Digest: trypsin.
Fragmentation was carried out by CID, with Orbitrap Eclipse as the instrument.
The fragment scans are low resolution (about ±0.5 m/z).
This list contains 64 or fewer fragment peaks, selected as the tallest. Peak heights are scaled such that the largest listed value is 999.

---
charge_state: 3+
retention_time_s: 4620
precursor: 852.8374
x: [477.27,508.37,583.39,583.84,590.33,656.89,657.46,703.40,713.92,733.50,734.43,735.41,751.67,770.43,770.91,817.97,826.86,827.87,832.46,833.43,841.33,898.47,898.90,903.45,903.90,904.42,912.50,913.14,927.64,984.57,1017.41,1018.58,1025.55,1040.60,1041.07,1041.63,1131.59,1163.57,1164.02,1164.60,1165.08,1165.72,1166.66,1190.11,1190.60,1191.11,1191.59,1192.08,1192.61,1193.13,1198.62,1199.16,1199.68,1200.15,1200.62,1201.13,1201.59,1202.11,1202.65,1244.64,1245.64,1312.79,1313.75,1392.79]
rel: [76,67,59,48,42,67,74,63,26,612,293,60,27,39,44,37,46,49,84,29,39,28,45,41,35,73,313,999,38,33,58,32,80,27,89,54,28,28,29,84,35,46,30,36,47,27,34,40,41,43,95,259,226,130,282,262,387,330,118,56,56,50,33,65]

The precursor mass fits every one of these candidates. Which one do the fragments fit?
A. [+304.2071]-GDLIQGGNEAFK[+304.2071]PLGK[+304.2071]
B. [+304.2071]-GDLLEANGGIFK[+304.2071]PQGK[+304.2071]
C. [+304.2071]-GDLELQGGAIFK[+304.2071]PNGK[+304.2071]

B - [+304.2071]-GDLLEANGGIFK[+304.2071]PQGK[+304.2071]. The counts of b and y ions that match are 8 for A, 22 for B and 9 for C.

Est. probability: 99%
Peak labels: y4 733.50; b12(2+) 912.50; y4 isotope 734.43; y14(2+) 1041.07; b5 832.46; b14(2+) 1025.55; b2 477.27; y2 508.37; b4 703.40; y5(2+) 583.39; b10 1244.64; y6 1312.79; b3 590.33; y9(2+) 770.43; y12(2+) 927.64; y6 isotope 1313.75; b5 isotope 833.43; b9 1131.59